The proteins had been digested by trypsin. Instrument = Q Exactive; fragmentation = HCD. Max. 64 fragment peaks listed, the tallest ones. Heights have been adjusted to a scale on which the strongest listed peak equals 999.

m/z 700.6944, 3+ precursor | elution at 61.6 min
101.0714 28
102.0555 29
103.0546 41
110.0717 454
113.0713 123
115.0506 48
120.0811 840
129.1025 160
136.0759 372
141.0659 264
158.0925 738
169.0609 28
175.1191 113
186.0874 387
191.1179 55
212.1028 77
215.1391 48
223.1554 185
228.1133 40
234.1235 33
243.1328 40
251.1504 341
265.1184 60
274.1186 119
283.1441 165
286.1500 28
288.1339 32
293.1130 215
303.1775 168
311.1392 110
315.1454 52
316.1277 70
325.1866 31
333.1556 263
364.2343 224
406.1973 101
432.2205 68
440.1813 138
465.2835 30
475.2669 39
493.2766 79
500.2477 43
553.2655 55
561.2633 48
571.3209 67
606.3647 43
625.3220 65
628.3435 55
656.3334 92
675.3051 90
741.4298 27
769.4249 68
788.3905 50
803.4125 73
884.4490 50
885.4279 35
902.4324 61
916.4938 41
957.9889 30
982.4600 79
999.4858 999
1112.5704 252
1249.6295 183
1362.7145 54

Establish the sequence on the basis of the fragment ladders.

Converting the precursor at m/z 700.6944 (3+) to neutral mass gives 2099.061 Da.

The y-ion series, read from the C-terminus, with a start of 19.018 (water plus a proton):
y1 175.1191: +156.1013 = R
y2 303.1775: +128.0584 = Q
y3 432.2205: +129.0430 = E
y4 561.2633: +129.0428 = E
y5 675.3051: +114.0418 = N
y6 788.3905: +113.0854 = L/I
y7 902.4324: +114.0419 = N
y8 999.4858: +97.0534 = P
y9 1112.5704: +113.0846 = L/I
y10 1249.6295: +137.0591 = H
y11 1362.7145: +113.0850 = L/I
Going from the last y ion to the whole peptide (MH+): 737.35 = unidentified residues

Stepping through the b ions from the N-terminus, beginning from a proton (1.007):
b2 186.0874: +185.0801 = a gap consistent with A + N, or G + Q
b3 333.1556: +147.0682 = F

From b 333.1556, y 1362.7145 and the neutral mass: 405.21 = unidentified residues

Together the steps give [gap 185.0801]F[gap 405.21]LHLPNLNEEQR, with each open stretch written as its mass. Any L could be I.

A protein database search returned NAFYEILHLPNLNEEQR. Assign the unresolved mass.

NA weighs 185.080, for the gap of 185.0801.
YEI weighs 405.190, for the gap of 405.21.
Whole peptide: calculated 2099.044 Da, measured 2099.061.

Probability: 99%
Peak assignments:
| m/z | ion |
|---|---|
| 101.07 | immonium Q |
| 102.06 | immonium E |
| 110.07 | immonium H |
| 120.08 | immonium F |
| 136.08 | immonium Y |
| 158.09 | a(2) |
| 169.06 | b(2)-NH3 |
| 175.12 | y(1) |
| 186.09 | b(2) |
| 212.10 | internal PN |
| 215.14 | internal EI-CO |
| 223.16 | internal LH-CO |
| 243.13 | internal EI |
| 251.15 | internal LH |
| 265.12 | internal YE-CO |
| 283.14 | internal FY-CO |
| 286.15 | y(2)-NH3 |
| 293.11 | internal YE |
| 303.18 | y(2) |
| 311.14 | internal FY |
| 315.15 | b(3)-H2O |
| 316.13 | b(3)-NH3 |
| 325.19 | internal LPN |
| 333.16 | b(3) |
| 364.23 | internal ILH |
| 406.20 | internal YEI |
| 432.22 | y(3) |
| 440.18 | internal FYE |
| 493.28 | internal EILH |
| 500.25 | y(8)++ |
| 553.27 | internal FYEI |
| 561.26 | y(4) |
| 625.32 | y(10)++ |
| 675.31 | y(5) |
| 788.39 | y(6) |
| 884.45 | y(14)++ |
| 902.43 | y(7) |
| 957.99 | y(15)++ |
| 982.46 | y(8)-NH3 |
| 999.49 | y(8) |
| 1112.57 | y(9) |
| 1249.63 | y(10) |
| 1362.71 | y(11) |